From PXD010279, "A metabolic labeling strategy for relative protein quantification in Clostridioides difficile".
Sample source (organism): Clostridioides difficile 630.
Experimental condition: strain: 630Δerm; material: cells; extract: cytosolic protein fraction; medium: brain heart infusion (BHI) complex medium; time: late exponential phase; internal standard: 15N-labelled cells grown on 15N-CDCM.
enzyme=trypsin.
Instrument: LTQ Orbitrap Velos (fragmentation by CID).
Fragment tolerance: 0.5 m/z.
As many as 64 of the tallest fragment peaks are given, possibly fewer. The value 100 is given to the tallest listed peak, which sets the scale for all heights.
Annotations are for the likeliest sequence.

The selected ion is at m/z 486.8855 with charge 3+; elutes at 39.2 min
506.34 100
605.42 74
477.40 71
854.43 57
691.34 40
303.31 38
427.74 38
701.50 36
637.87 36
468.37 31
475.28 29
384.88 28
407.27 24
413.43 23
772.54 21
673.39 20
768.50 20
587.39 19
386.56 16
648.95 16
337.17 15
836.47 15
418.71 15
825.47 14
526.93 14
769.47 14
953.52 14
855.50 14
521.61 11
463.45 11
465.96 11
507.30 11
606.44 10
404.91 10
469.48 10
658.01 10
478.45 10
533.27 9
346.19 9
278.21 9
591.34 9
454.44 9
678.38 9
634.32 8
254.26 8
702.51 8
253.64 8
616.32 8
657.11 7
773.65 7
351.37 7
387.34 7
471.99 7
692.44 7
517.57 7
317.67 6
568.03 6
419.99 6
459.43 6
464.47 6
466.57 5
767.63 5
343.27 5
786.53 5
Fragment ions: y2 at 278.21 | y3 at 407.27 | y4 at 506.34 | y5 at 605.42 | y5++ at 303.31 | y6 at 768.50 | y6++ at 384.88 | y7 at 825.47 | y7++ at 413.43 | y9++ at 521.61 | y12++ at 658.01 | b6 at 533.27 | b7 at 634.32 | b7++ at 317.67 | b8 at 691.34 | b8++ at 346.19 | b9 at 854.43 | b9++ at 427.74 | b10 at 953.52 | b10++ at 477.40 | b11++ at 526.93 | b12++ at 591.34 | b13++ at 657.11 | y5-H2O at 587.39 | b7-H2O at 616.32 | b8-H2O++ at 337.17 | b9-H2O++ at 418.71 | b10-H2O++ at 468.37 | y4 M+1 at 507.30 | y5 M+1 at 606.44 | b8 M+1 at 692.44 | b9 M+1 at 855.50
ID: SGGSEDTGYVVEMK
Est. probability: 0.99
Mods: none
Explained intensity: 67%
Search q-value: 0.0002
Source protein: Precursor of the S-layer proteins (slpA, Q183M8)
Position in protein: 180-193